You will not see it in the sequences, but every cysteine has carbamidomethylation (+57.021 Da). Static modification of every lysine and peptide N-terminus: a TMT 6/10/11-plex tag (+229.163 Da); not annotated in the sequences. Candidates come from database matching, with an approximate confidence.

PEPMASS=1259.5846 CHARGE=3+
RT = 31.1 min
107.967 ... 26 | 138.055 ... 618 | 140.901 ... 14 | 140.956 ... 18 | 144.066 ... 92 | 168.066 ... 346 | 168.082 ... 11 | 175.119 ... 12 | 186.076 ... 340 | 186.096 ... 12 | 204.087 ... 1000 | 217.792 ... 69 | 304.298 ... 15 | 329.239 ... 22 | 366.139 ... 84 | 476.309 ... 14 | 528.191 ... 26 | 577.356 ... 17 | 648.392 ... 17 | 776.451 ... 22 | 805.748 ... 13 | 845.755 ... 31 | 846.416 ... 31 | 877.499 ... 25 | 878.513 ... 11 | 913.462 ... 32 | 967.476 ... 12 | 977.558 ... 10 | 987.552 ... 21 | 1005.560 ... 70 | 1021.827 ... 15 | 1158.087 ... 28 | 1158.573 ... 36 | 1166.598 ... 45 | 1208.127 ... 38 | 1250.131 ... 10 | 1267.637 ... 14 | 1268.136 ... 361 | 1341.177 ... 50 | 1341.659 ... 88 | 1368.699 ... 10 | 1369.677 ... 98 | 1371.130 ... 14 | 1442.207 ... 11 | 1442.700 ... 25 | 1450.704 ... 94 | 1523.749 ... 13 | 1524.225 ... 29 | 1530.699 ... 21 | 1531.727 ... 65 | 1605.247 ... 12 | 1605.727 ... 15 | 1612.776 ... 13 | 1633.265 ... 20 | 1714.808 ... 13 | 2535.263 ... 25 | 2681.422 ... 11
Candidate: VFTAQTQPHEEQLN(+1444.53)GTFR
Est. probability: 0.90
Other possibilities: none found
Modifications: an N-glycan of composition HexNAc4Hex3Fuc1 on N14
Formula: C156[13C]4H251N32[15N]O71
Mass error: +4.5 ppm
Order not shown by the fragments: P8-F17
Assignments: 204.087: HexNAc oxonium | 138.055: HexNAc fragment oxonium | 1268.136: Y1++ | 168.066: HexNAc-2H2O oxonium | 186.076: HexNAc-H2O oxonium | 1369.677: Y2++ | 1450.704: Y3++ | 144.066: HexNAc fragment oxonium | 366.139: HexHexNAc oxonium | 1005.560: b(7) | 1531.727: Y4++ | 1341.177: Y1+Fuc++ | 1166.598: Y0++ | 913.462: Y2+++ | 845.755: Y1+++ | 528.191: Hex2HexNAc oxonium | 877.499: b(6) | 1442.700: Y2+Fuc++ | 2535.263: Y1 | 776.451: b(5) | 329.239: b(1) | 987.552: b(7)-H2O | 577.356: b(3) | 648.392: b(4) | 476.309: b(2) | 967.476: Y3+++ | 175.119: y(1) | 977.558: a(7)

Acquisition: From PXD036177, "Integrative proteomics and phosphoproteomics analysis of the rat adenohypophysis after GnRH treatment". Biological source: Rattus norvegicus. The sample: material: adenohypophysis; multiplexed conditions: negative control and GnRH (gonadorelin) treated. Proteolysis was carried out with trypsin. Acquisition: HCD on Q Exactive HF.